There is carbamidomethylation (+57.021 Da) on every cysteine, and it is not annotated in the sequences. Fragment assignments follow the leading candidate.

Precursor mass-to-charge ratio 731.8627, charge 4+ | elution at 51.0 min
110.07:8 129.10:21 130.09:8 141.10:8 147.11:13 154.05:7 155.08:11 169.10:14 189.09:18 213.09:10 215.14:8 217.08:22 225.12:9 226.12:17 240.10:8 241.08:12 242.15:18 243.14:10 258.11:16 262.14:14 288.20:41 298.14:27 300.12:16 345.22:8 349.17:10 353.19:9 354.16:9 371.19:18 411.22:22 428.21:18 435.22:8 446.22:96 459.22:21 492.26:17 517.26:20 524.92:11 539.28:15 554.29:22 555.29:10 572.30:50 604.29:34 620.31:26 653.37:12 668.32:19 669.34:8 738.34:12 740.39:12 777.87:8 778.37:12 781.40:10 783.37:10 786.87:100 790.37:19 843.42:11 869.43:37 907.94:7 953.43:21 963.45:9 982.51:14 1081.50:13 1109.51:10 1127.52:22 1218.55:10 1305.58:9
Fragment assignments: 147.11 = y1 +K, 262.14 = y2 +D, 349.17 = y3 +S, 446.22 = y4 +P, 517.26 = y5 +A, 604.29 = y6 +S, 790.37 = y7 +W, 953.43 = y8 +Y, 1081.50 = y9 +Q, 1218.55 = y10 +H, 1305.58 = y11 +S, 738.34 = y13(2+) +GL, 786.87 = y14(2+) +P, 524.92 = y14(3+), 843.42 = y15(2+) +L, 907.94 = y16(2+) +E, 217.08 = b2 +SE, 459.22 = b4 +NK, 572.30 = b5 +L, 740.39 = b7 +PA, 869.43 = b8 +E, 435.22 = b8(2+), 982.51 = b9 +L, 620.31 = b11(2+) +QE, 129.10 = y1-H2O, 130.09 = y1-NH3, 428.21 = y4-H2O, 777.87 = y14-H2O(2+), 778.37 = y14-NH3(2+), 963.45 = y17-NH3(2+), 554.29 = b5-H2O, 189.09 = a2, 141.10 = int(PA-CO), 155.08 = int(PG), 169.10 = int(PA), 240.10 = int(QE-H2O), 242.15 = int(LQ), 243.14 = int(NK), 258.11 = int(QE), 298.14 = int(PAE), 300.12 = int(PSD), 371.19 = int(ELQ), 411.22 = int(LPAE), 492.26 = int(PGLSH), 539.28 = int(PAELQ), 668.32 = int(PAELQE), 110.07 = imm. H
Best candidate: SENKLPAELQELPGLSHQYWSAPSDK, probability 99%
Modifications: none
Elemental formula: C130H198N34O43
Theoretical neutral mass: 2923.4352 Da
Explained intensity: 82%
Species: Homo sapiens
Measured neutral mass: 2923.422 Da
Order not fixed by the main ion series: S1-E2, N3-K4, P6-A7, G14-L15

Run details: The sample was taken from Homo sapiens. Precursors were fragmented using HCD.